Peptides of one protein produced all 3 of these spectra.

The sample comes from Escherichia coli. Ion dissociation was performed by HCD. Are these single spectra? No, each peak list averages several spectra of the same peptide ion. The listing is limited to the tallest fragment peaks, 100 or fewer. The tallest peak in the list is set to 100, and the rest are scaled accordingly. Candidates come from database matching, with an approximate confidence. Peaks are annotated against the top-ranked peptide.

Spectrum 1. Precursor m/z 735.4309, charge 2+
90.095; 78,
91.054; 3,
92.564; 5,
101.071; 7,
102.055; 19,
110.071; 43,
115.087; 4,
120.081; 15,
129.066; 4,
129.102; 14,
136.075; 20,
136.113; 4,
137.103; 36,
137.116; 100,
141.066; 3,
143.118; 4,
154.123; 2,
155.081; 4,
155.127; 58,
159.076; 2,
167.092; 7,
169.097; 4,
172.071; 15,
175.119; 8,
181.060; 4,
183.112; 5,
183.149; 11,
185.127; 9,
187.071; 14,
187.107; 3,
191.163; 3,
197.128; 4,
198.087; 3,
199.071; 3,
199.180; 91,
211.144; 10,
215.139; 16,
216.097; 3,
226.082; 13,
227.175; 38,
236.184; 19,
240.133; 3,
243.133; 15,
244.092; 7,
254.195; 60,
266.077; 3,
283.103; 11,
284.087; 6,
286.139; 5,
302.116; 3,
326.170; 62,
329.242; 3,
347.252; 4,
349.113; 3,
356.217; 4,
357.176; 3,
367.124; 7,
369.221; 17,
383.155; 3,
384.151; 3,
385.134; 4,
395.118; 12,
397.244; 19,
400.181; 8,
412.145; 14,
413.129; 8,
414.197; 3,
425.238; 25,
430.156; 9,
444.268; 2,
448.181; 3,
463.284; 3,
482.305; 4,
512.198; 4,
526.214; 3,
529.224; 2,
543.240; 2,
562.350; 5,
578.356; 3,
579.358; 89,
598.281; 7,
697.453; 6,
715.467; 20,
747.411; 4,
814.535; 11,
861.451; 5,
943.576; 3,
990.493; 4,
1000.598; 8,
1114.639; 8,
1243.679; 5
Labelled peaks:
imm(E)	102.06
y1-H2O	137.12
y1	155.13
a2	199.18
b2	227.18
y2-H2O	236.18
y2	254.20
internal GEV	286.14
internal PLD	326.17
internal K[Label:13C(6)15N(2)]PL	347.25
b3	356.22
internal LEN	357.18
y3	369.22
internal NGEV	400.18
internal LENG	414.20
internal PLDV	425.24
internal ENGE	430.16
y8-H2O++	463.28
y4	482.31
y5	579.36
y6-H2O	697.45
y6	715.47
y7	814.54
y8	943.58
y9	1000.60
y10	1114.64
y11	1243.68
Putative peptide: ILENGEVK[Label:13C(6)15N(2)]PLDVK[Label:13C(6)15N(2)] (prob. 99%)

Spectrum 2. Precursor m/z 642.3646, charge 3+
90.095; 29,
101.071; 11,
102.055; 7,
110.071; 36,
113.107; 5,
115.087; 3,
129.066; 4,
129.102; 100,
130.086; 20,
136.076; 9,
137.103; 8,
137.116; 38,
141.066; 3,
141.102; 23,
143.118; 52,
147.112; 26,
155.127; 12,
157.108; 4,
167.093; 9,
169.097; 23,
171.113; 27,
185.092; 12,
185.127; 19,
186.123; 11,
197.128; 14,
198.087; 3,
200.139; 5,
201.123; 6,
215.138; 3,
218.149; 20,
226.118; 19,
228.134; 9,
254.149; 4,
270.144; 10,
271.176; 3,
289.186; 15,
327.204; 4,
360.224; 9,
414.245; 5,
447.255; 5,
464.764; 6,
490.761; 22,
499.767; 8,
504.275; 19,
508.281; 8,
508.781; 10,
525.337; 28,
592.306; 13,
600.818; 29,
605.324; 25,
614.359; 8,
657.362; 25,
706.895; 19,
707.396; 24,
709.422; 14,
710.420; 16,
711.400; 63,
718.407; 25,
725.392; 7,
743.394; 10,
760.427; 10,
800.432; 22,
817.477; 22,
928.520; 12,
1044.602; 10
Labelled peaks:
imm(E)	102.06
y1-H2O	129.10
y1-NH3	130.09
y1	147.11
y2-H2O	200.14
y2-NH3	201.12
y2	218.15
internal GGI	228.13
y3-H2O	271.18
y3	289.19
internal GGIV	327.20
y4	360.22
y5	447.26
y6	504.28
y7	605.32
b14++	711.40
y8	718.41
y9	817.48
y12	1044.60
Putative peptide: KEVETK[Label:13C(6)15N(2)]SAGGIVLTGSAAAK (prob. 99%)

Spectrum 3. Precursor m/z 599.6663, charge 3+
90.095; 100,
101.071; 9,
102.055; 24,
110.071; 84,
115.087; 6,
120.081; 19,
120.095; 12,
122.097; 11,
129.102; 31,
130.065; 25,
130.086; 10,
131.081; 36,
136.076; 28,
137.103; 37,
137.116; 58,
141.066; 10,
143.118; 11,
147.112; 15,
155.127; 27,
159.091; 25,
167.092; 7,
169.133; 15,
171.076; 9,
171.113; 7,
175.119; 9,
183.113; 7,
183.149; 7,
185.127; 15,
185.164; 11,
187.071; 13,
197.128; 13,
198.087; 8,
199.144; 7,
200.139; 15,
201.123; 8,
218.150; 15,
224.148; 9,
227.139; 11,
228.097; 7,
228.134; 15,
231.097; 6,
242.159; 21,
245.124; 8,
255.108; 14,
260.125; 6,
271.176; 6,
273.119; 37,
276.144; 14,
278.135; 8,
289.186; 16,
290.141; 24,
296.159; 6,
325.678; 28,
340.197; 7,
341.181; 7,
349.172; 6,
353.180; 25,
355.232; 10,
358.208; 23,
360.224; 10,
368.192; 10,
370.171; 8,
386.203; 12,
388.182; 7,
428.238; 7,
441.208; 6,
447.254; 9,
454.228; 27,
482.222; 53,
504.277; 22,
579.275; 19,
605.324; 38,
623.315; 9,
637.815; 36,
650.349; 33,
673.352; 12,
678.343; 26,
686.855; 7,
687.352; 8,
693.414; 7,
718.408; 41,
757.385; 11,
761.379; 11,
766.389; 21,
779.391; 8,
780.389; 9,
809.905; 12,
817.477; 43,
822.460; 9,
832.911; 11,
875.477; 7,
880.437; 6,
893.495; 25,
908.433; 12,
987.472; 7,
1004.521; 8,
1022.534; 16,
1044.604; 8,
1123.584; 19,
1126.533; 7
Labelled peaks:
a1	102.06
y1-H2O	129.10
y1-NH3	130.09
y1	147.11
y2-H2O	200.14
a2	201.12
y2	218.15
y3-H2O	271.18
y3	289.19
y4	360.22
b7-H2O++	368.19
y5	447.25
y6	504.28
y7	605.32
y8	718.41
y9	817.48
y12	1044.60
Putative peptide: EVETK[Label:13C(6)15N(2)]SAGGIVLTGSAAAK (prob. 99%)

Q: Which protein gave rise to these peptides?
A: Co-chaperonin GroES (groES, P0A6F9).

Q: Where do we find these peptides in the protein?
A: KEVETKSAGGIVLTGSAAAK (15-34), EVETKSAGGIVLTGSAAAK (16-34), ILENGEVKPLDVK (48-60).

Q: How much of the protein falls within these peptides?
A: covered=33; length=97 residues; coverage=34%